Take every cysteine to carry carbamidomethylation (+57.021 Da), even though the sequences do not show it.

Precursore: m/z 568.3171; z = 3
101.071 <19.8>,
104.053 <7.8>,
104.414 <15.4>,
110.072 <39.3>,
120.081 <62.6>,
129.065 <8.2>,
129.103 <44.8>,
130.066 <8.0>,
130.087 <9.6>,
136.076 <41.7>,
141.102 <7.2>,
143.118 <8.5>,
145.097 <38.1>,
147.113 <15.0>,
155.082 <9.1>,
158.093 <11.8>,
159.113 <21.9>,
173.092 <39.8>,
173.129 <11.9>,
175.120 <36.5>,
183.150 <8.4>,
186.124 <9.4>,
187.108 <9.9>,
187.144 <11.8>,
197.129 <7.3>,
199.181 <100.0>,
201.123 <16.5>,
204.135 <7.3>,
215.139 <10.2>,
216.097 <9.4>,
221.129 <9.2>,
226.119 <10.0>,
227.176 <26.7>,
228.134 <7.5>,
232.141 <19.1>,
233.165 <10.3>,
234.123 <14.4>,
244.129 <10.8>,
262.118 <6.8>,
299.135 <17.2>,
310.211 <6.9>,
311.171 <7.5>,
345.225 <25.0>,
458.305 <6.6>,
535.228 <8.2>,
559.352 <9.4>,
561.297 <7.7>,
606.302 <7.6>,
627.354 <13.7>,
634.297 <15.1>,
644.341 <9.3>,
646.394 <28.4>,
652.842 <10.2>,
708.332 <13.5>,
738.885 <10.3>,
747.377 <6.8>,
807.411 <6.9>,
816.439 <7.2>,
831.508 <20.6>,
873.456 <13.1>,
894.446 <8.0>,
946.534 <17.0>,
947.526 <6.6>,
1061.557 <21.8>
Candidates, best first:
* LITAGSVDDGKSTLIGR [confident, 99%]
Explained intensity: 37%; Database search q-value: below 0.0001; Protein: sulfate adenylyltransferase (cysN, A0ABR4R9N5); Observed mass: 1701.929 Da; Residues whose order the peaks leave open: T3-A4, G5-V7, G10-K11
Peak assignments: 158.09 y1-NH3; 175.12 y1; 199.18 a2; 216.10 internal AGS; 226.12 internal GSV-H2O; 227.18 b2; 232.14 y2; 244.13 internal GSV; 310.21 b3-H2O; 345.23 y3; 458.31 y4; 559.35 y5; 644.34 y13-NH3 2+; 646.39 y6; 652.84 y13 2+; 738.89 y15 2+; 831.51 y8; 946.53 y9; 1061.56 y10

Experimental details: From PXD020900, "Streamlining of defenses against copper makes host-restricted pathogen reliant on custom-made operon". Sample: Bordetella bronchiseptica. Experimental condition: material: cells; medium: Stainer-Scholte medium. The sample was digested using trypsin. Acquisition was done on Q Exactive.